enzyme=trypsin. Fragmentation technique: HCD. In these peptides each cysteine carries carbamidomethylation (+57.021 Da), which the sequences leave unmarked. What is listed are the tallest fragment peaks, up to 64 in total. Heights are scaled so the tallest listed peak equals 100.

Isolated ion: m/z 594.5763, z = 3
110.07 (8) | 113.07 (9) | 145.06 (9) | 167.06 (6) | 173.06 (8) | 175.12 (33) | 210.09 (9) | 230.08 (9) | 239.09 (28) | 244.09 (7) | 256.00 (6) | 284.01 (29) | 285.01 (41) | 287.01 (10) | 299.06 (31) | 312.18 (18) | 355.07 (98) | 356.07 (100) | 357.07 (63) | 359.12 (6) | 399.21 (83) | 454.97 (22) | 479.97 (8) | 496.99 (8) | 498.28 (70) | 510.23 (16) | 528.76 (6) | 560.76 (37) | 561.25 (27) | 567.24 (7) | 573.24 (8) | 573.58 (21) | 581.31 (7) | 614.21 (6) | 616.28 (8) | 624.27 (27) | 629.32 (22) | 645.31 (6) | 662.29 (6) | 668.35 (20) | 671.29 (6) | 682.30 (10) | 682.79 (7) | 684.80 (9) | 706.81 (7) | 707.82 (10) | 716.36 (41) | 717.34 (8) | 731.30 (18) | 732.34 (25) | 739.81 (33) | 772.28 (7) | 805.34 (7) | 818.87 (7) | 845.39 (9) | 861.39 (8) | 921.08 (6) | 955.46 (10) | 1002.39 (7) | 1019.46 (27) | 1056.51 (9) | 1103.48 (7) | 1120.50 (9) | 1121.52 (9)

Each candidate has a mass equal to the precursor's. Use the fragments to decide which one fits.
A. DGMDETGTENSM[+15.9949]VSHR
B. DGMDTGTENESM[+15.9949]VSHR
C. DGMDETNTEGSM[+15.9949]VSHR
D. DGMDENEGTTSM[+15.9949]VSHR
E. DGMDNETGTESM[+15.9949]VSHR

The answer is E. Matched b and y ion counts: 10 for A, 11 for B, 12 for C, 12 for D and 15 for E.

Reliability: 0.99
Peak annotations: 110.07 [immonium H], 145.06 [a2], 173.06 [b2], 175.12 [y1], 312.18 [y2], 359.12 [internal DNE], 399.21 [y3], 498.28 [y4], 510.23 [y9^2], 528.76 [y10-64^2], 560.76 [y10^2], 573.24 [precursor-64^3], 581.31 [y5-64], 616.28 [y11-18^2], 645.31 [y5], 668.35 [y6-64], 682.30 [y12^2], 707.82 [y13-64^2], 731.30 [y13-17^2], 732.34 [y6], 739.81 [y13^2], 805.34 [y14^2], 861.39 [y7], 955.46 [y9-64], 1019.46 [y9], 1056.51 [y10-64], 1103.48 [y10-17], 1120.50 [y10]